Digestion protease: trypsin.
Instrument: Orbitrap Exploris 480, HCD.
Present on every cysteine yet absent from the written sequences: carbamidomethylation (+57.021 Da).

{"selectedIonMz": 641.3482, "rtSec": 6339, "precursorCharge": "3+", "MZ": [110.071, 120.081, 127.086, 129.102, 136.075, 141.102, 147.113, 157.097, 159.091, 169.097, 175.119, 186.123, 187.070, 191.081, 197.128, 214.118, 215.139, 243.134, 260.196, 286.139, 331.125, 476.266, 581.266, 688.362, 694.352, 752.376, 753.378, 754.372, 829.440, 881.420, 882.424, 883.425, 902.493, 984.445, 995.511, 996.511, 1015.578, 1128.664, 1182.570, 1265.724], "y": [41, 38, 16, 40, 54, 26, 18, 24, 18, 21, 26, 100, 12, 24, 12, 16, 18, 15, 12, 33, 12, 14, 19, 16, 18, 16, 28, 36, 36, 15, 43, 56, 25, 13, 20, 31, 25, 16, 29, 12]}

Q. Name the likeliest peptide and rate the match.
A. {"NVSDQIHLITLANNELK": "99%"}

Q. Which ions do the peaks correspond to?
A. 110.07 (imm(H)); 129.10 (y_1-H2O); 147.11 (y_1); 186.12 (a_2); 214.12 (b_2); 260.20 (y_2); 331.13 (int(SDQ)); 688.36 (y_6); 902.49 (y_8); 1015.58 (y_9); 1128.66 (y_10); 1265.72 (y_11)
Another precursor seems to contribute: VGEIEFEGLMR/2 at m/z 640.32, with 157.10 (b_2); 175.12 (y_1); 286.14 (b_3); 476.27 (y_4); 752.38 (y_6); 881.42 (y_7)